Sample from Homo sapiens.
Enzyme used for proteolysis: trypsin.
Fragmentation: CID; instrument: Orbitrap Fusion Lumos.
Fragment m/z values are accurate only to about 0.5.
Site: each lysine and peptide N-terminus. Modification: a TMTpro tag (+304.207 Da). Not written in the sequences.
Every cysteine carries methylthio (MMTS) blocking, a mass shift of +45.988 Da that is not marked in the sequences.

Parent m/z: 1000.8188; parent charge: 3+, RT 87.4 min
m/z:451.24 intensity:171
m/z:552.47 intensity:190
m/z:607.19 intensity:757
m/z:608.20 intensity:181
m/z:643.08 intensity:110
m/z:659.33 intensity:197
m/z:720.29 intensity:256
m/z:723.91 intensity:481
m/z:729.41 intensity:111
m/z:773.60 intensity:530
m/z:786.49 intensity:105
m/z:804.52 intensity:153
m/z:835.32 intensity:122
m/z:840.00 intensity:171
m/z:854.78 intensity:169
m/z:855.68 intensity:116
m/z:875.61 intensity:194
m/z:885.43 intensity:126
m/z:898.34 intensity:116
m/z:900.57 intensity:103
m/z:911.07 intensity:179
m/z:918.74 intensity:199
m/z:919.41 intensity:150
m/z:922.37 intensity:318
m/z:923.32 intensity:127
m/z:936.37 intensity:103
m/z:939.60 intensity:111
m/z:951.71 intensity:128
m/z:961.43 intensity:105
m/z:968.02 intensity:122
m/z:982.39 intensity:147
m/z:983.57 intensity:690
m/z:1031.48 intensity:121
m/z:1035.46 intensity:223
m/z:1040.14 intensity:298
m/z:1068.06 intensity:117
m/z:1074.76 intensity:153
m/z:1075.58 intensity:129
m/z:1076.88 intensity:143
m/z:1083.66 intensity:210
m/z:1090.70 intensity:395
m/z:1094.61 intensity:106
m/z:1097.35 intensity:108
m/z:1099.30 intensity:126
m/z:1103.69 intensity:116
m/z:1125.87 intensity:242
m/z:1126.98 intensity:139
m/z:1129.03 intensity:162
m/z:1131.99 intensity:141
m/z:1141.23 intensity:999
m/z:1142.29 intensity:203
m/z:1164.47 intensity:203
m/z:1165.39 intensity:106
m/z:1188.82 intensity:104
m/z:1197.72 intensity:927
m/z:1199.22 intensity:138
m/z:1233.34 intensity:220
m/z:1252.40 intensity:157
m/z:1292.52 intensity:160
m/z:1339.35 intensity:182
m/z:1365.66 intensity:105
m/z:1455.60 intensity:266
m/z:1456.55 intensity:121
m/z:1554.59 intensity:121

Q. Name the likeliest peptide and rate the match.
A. ALGYHTQELEVYQELSDLPGECR
Probability correct: 99%

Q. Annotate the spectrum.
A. b17++ at 1141.23, b18++ at 1197.72, y5 at 607.19, b14++ at 983.57, b11++ at 773.60, b10++ at 723.91, y8 at 922.37, b15++ at 1040.14, y12 at 1455.60, y6 at 720.29, y9 at 1035.46, b16++ at 1083.66, y10 at 1164.47, b9++ at 659.33, b21++ at 1339.35, y5 isotope at 608.20, b12++ at 854.78, y11 at 1292.52, b16-H2O++ at 1074.76, b13++ or a6 at 919.41, y8 isotope at 923.32, y7 at 835.32, y12 isotope at 1456.55, y13 at 1554.59, y10 isotope at 1165.39, b18-H2O++ at 1188.82

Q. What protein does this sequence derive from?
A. Tetratricopeptide repeat protein 28 (TTC28, Q96AY4), residues 773 to 795.

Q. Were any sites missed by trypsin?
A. None were missed.

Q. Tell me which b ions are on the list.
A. b9, b10, b11, b12, b14, b15, b16, b17, b18 and b21.

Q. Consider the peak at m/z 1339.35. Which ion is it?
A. m/z 1339.35 corresponds to b21++, i.e. the first 21 residues (ALGYHTQELEVYQELSDLPGE), charge 2+.